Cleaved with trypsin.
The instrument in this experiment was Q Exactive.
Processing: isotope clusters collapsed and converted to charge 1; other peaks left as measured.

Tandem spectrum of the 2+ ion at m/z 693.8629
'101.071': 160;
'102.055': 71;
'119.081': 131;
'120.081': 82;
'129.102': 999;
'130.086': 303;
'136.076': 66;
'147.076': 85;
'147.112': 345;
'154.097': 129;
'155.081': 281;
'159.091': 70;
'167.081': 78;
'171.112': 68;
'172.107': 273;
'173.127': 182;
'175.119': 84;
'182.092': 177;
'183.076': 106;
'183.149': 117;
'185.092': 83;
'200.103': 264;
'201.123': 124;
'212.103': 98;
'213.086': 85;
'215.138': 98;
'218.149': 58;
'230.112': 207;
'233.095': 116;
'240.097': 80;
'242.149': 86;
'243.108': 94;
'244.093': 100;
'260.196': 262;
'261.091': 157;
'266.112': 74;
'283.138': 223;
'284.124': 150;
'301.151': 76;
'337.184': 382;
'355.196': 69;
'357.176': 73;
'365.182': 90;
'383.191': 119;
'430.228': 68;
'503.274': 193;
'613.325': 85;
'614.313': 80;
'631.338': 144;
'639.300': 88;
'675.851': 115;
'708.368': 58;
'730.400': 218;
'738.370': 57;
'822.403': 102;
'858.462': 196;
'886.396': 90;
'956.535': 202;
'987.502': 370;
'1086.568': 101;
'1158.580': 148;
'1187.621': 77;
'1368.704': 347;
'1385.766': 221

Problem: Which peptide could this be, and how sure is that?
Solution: QATVEQVQNELK, probability 99%

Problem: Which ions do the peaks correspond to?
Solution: 147.112 y1; 260.196 y2; 503.274 y4; 631.338 y5; 730.400 y6; 858.462 y7; 987.502 y8; 1086.568 y9; 1187.621 y10; 200.103 b2; 301.151 b3; 129.102 y1-H2O; 130.086 y1-NH3; 613.325 y5-H2O; 614.313 y5-NH3; 182.092 b2-H2O; 183.076 b2-NH3; 283.138 b3-H2O; 284.124 b3-NH3; 383.191 b4-NH3; 639.300 b6-H2O; 738.370 b7-H2O; 101.071 a1; 172.107 a2; 173.127 internal TV-CO; 201.123 internal TV; 243.108 internal QN; 244.093 internal NE; 357.176 internal VEQ; 102.055 Imm-E

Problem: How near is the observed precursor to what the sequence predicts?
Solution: From the calculated m/z, 693.8648, an error of -2.7 ppm follows.

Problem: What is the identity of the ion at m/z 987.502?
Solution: The annotation at m/z 987.502 is y8, which stands for the last 8 residues (EQVQNELK), charge 1+.

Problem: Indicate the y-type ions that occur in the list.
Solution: y1, y2, y4, y5, y6, y7, y8, y9 and y10.

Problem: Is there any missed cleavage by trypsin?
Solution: No, none.